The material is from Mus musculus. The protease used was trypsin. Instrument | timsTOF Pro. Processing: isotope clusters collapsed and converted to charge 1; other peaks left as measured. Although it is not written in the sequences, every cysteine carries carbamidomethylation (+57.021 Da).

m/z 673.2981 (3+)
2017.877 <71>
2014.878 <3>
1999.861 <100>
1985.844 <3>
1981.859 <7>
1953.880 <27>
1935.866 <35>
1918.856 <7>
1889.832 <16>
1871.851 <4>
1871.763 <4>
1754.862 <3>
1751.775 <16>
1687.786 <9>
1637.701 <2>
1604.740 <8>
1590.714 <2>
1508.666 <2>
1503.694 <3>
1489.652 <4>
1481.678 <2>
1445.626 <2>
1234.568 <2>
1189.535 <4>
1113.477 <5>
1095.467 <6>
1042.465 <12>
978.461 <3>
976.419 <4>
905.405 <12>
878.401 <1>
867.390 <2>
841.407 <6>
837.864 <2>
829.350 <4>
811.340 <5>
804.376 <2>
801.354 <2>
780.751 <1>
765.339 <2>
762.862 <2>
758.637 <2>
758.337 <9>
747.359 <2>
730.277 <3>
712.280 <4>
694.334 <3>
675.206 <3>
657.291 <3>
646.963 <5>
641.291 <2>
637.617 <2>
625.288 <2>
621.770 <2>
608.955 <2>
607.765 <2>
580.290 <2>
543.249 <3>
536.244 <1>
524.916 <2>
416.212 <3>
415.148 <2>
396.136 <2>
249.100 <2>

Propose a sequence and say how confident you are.
EHM(ox)TTNVFHFTFM(ox)SEK, 0.99

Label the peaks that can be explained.
m/z 2017.877: parent
m/z 1751.775: y14
m/z 905.405: y7
m/z 1042.465: y8
m/z 758.337: y6
m/z 1687.786: y14-CH4SO
m/z 1604.740: y13
m/z 1095.467: b9-H2O
m/z 841.407: y7-CH4SO
m/z 811.340: b7-H2O
m/z 1113.477: b9
m/z 976.419: b8
m/z 829.350: b7
m/z 1871.763: b15
m/z 1189.535: y9
m/z 730.277: b6
m/z 657.291: y5
m/z 1503.694: y12
m/z 978.461: y8-CH4SO
m/z 416.212: int. TTNV
m/z 396.136: b3-H2O
m/z 801.354: a7
m/z 621.770: b10-H2O(2+)
m/z 1508.666: b12
m/z 867.390: y14-H2O(2+)
m/z 249.100: b2-H2O

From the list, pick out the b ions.
b6, b7, b8, b9, b12 and b15.